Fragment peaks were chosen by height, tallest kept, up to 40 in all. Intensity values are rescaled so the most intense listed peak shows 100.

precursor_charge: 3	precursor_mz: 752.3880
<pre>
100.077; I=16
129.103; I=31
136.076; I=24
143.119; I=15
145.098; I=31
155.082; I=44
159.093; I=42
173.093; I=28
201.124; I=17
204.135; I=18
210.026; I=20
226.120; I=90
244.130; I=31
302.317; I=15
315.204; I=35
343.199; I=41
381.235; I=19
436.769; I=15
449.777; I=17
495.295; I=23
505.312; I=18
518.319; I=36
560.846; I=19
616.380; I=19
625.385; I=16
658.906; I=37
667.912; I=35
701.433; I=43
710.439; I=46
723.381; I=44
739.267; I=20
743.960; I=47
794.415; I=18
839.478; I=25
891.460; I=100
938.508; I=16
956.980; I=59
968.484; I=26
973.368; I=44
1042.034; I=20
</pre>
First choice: ATAVMPDGQFKDISLADYKGK, probability 90%
Modifications: none
Elemental formula: C100H159N25O32S
Precursor mass error: +5.2 ppm
Explained intensity: 47%
Order taken from the database: A1-T2, P6-D17, Y18-K19, G20-K21
Fragment ions:
<pre>
100.077; I=16 [n/a]
129.103; I=31 [y1-H2O+]
136.076; I=24 [imm(Y)]
143.119; I=15 [n/a]
145.098; I=31 [a2+]
155.082; I=44 [b2-H2O+]
159.093; I=42 [n/a]
173.093; I=28 [b2+]
201.124; I=17 [int IS]
204.135; I=18 [y2+]
210.026; I=20 [n/a]
226.120; I=90 [b3-H2O+]
244.130; I=31 [b3+]
302.317; I=15 [n/a]
315.204; I=35 [y3-NH3+]
343.199; I=41 [b4+]
381.235; I=19 [n/a]
436.769; I=15 [n/a]
449.777; I=17 [n/a]
495.295; I=23 [y4+]
505.312; I=18 [n/a]
518.319; I=36 [n/a]
560.846; I=19 [n/a]
616.380; I=19 [n/a]
625.385; I=16 [n/a]
658.906; I=37 [n/a]
667.912; I=35 [n/a]
701.433; I=43 [n/a]
710.439; I=46 [n/a]
723.381; I=44 [n/a]
739.267; I=20 [n/a]
743.960; I=47 [n/a]
794.415; I=18 [n/a]
839.478; I=25 [n/a]
891.460; I=100 [y16++]
938.508; I=16 [n/a]
956.980; I=59 [y17++]
968.484; I=26 [n/a]
973.368; I=44 [n/a]
1042.034; I=20 [y19++]
</pre>

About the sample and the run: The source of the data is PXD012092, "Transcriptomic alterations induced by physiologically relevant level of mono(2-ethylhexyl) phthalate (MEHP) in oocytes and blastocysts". The sample originates from Bos taurus. The sample: material: in vitro matured oocytes (pool of 200). Protein digestion was performed with trypsin. Instrument of acquisition: Q Exactive.